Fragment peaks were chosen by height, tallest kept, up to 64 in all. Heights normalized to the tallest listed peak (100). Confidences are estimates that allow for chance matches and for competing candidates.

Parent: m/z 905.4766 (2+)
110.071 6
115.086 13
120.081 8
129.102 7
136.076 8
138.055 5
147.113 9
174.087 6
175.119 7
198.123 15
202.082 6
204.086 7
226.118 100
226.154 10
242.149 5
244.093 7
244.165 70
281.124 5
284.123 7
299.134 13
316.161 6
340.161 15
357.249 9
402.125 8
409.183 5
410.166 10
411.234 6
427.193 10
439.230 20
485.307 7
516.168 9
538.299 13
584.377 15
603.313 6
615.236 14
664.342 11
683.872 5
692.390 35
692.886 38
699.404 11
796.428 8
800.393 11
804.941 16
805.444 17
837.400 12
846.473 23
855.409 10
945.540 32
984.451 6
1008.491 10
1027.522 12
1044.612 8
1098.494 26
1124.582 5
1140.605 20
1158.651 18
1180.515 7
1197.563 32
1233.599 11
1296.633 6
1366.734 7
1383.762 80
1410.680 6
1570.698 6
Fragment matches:
147.113 y(1)
244.165 y(2)
357.249 y(3)
485.307 y(4)
584.377 y(5)
699.404 y(6)
846.473 y(7)
945.540 y(8)
1044.612 y(9)
1158.651 y(10)
1383.762 y(12)
692.390 y(12) 2+
804.941 y(14) 2+
202.082 b(2)
299.134 b(3)
427.193 b(4)
129.102 y(1)-H2O
226.154 y(2)-H2O
1366.734 y(12)-NH3
683.872 y(12)-NH3 2+
796.428 y(14)-NH3 2+
281.124 b(3)-H2O
409.183 b(4)-H2O
410.166 b(4)-NH3
174.087 a(2)
198.123 int PQ-CO
226.118 int PQ
242.149 int QI
340.161 int PQN
439.230 int PQNV
538.299 int PQNVV
664.342 int PQPQNV
120.081 immonium F
692.886 y(12) 2+ M+1
805.444 y(14) 2+ M+1
Proposed peptides:
  NSPQPQNVVFDVQIPK - 99%
Mass error: -1.9 ppm; Explained intensity: 70%; Backbone bonds with an ion: 13 of 15; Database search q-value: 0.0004; Protein: Inter-alpha-trypsin inhibitor heavy chain H2 (ITIH2, P19823); Taxon: Homo sapiens; Neutral mass: 1808.939 Da; Specificity: one end was not made by the enzyme; Residues the ladder does not order: N1-S2, P5-Q6

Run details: Biological source: Homo sapiens. The sample: material: intervertebral disc; extract: 4M guanidine hydrochloride extract, tryptic peptides; fraction: high pH reversed-phase fraction 2. Digestion enzyme: trypsin. Peptides were fragmented with HCD and the spectra were recorded on Orbitrap Fusion Lumos.